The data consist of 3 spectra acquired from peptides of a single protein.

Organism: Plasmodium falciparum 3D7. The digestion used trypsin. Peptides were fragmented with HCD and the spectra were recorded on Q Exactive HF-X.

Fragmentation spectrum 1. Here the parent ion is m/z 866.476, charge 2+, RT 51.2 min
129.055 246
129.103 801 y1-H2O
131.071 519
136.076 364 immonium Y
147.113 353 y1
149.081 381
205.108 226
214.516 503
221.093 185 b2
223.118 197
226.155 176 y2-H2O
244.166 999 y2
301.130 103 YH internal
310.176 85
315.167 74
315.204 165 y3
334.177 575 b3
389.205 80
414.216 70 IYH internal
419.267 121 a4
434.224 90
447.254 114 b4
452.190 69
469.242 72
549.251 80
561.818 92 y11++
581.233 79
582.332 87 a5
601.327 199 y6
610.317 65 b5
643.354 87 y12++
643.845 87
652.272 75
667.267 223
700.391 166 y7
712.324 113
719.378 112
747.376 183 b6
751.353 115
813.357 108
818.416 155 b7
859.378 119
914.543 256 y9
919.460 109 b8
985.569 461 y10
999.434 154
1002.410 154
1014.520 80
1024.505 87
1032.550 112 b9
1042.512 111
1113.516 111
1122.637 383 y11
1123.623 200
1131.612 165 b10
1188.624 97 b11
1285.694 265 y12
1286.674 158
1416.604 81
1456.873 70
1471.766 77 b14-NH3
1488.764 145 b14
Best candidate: YGLIYHATLVGQTAPK
Confidence: confident, 99%

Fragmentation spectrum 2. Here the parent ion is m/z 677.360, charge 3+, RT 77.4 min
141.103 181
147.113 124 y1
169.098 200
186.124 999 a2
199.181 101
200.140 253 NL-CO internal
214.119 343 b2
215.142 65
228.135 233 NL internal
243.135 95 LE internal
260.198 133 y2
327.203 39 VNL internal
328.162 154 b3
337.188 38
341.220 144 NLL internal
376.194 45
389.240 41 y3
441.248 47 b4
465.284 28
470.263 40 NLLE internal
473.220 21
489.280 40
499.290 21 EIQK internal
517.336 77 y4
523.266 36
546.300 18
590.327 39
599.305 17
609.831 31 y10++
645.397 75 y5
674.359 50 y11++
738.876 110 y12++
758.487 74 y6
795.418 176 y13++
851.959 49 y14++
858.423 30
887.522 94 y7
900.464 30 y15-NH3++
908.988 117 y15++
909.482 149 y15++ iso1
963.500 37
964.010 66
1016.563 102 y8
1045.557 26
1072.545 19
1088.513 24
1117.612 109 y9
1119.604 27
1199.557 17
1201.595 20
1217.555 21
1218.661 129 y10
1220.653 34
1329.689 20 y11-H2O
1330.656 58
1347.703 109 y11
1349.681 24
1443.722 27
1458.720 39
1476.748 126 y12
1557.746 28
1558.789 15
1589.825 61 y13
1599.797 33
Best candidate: NVNLLEETTEEIQKEIK
Confidence: confident, 99%

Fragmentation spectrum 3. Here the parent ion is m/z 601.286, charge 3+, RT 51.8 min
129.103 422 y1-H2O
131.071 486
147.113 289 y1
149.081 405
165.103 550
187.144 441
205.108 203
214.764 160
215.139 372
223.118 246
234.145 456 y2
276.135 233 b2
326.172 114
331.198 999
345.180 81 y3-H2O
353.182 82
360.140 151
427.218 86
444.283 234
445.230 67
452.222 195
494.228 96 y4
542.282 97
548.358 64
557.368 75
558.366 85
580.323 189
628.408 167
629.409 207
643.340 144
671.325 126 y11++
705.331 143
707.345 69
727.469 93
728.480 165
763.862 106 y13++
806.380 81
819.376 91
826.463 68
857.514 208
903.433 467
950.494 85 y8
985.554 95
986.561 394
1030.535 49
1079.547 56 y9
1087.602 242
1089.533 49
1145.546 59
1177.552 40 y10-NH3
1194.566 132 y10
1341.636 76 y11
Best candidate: FQNAFDETNKLMESK
Confidence: confident, 99%
Likely also present: ITEEVAIIPSK (2+), giving 215.14 is b2, 331.20 is y3, 444.28 is y4, 557.37 is y5, 628.41 is y6, 727.47 is y7, 985.55 is y9

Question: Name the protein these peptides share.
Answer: Nucleolar protein 5, putative (PF3D7_1008800, Q8IJV7).

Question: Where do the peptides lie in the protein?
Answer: FQNAFDETNKLMESK (54-68), NVNLLEETTEEIQKEIK (222-238), YGLIYHATLVGQTAPK (341-356).

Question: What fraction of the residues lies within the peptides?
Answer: 48 of 469 residues; coverage 10%.